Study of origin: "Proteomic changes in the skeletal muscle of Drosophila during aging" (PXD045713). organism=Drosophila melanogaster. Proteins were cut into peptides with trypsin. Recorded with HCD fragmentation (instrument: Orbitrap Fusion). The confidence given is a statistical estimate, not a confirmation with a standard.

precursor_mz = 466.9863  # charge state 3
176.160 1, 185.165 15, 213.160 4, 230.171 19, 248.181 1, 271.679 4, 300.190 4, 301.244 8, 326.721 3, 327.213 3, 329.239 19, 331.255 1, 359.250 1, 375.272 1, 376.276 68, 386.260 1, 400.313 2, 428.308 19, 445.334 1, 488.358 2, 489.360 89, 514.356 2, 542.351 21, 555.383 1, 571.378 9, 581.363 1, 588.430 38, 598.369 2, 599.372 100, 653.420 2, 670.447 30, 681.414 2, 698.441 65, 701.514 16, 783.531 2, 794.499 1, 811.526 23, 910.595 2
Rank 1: (+229.16)-VVNGVLVIK(+229.16), 99%
Modified residues: a TMT 6/10/11-plex tag on the N-terminus and a TMT 6/10/11-plex tag on K9; Calculated mass: 1397.9376 Da; Precursor mass error: -0.4 ppm; Matched intensity: 95%; Residues whose order the peaks leave open: none
Peak labels: 376.276: y1, 489.360: y2, 588.430: y3, 701.514: y4, 329.239: b1, 428.308: b2, 542.351: b3, 599.372: b4, 698.441: b5, 811.526: b6, 910.595: b7, 359.250: y1-NH3, 581.363: b4-H2O, 681.414: b5-NH3, 794.499: b6-NH3, 301.244: a1, 400.313: a2, 514.356: a3, 571.378: a4, 670.447: a5, 783.531: a6, 185.165: VL-CO internal, 213.160: VL internal, 230.171: whole tag